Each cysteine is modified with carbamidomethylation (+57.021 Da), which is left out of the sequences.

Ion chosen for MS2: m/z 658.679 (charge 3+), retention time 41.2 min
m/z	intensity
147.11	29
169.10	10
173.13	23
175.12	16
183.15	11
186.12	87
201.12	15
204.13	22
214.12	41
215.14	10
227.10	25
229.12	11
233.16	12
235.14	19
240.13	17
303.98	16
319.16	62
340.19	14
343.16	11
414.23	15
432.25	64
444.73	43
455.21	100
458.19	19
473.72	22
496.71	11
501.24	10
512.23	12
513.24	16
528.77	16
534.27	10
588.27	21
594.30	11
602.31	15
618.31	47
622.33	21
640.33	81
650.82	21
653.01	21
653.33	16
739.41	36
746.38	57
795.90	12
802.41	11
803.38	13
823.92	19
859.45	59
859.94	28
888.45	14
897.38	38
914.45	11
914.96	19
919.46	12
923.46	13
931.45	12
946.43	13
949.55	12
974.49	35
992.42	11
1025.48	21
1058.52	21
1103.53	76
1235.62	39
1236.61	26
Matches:
- KQAGPASVPLKSEEEFEK (0.90)
Mods: none; Monoisotopic mass: 1973.0106 Da; Bond coverage: 8 of 17; Source protein: Protein disulfide-isomerase A3 (PDIA3, P38657); Position in protein: 130-147; Taxon: Bos taurus; Measured neutral mass: 1973.015 Da; Order taken from the database: G4-S7, P9-L10, S12-E17
Ions assigned:
- y1, 147.11
- b2-NH3, 240.13
- y8²⁺, 513.24
- y4-H2O, 534.27
- y10²⁺, 618.31
- b7-H2O, 622.33
- b7, 640.33
- precursor-NH3³⁺, 653.01
- b8, 739.41
- y15²⁺, 823.92
- y16²⁺, 859.45
- y7, 897.38
- b17²⁺, 914.45
- y17-NH3²⁺, 914.96
- y17²⁺, 923.46
- b10, 949.55
- y8, 1025.48
- y10, 1235.62
Likely interfering peptide: NVEDLSGGELQR (2+), giving y1 175.12, b2 214.12, b3 343.16, b4 458.19, y7 746.38, y9 974.49, y10 1103.53

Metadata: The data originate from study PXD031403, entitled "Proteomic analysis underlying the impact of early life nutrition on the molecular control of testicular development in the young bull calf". The material is from Bos taurus. The sample: material: testes parenchyma. Proteins were proteolysed with trypsin. Fragment spectra were generated by HCD and measured on Q Exactive.